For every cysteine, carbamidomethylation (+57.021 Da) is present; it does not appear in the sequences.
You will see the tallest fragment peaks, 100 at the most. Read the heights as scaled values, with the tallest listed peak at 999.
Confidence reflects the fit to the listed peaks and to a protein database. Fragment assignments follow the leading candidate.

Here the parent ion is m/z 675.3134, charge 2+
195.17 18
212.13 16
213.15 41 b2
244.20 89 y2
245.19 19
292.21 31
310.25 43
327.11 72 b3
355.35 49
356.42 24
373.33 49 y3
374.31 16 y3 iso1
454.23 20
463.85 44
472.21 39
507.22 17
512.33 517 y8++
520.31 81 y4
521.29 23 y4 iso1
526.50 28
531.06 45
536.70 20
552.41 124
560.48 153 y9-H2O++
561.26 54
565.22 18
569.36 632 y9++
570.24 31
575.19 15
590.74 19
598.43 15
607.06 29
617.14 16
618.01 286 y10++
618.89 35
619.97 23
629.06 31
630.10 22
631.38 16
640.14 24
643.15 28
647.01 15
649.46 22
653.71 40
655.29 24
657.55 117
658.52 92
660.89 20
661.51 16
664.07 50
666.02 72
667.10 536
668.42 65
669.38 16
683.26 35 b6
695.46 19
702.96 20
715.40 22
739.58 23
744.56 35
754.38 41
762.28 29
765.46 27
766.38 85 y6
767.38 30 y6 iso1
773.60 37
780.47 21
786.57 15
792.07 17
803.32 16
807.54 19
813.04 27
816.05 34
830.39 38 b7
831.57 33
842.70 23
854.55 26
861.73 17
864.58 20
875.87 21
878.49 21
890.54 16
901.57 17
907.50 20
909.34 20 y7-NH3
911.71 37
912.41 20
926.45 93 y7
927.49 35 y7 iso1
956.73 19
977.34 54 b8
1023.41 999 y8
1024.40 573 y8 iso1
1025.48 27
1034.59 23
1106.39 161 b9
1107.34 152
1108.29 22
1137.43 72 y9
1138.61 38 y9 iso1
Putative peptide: DPNPCVFFEPK
Estimated probability: 0.99
Not ruled out: none in contention
Modified residues: only the fixed ones
Elemental formula: C62H88N14O18S
Share of listed intensity explained: 59%
Bond coverage: 9 of 10
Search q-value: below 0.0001

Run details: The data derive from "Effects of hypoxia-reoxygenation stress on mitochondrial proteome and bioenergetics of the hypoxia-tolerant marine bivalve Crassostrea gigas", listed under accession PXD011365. Organism: Magallana gigas. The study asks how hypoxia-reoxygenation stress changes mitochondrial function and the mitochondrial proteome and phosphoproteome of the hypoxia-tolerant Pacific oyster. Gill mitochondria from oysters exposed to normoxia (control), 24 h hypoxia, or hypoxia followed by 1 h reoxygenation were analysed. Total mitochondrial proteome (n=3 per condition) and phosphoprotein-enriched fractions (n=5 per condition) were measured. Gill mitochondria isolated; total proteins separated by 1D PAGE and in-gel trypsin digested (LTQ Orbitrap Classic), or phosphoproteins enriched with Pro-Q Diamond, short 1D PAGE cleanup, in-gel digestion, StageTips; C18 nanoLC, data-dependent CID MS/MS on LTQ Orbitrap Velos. Experimental condition: material: gill mitochondria; extract: phosphoprotein-enriched mitochondrial proteins. Digestion of the proteins employed trypsin. MS2 resolution: low (0.5 m/z tolerance).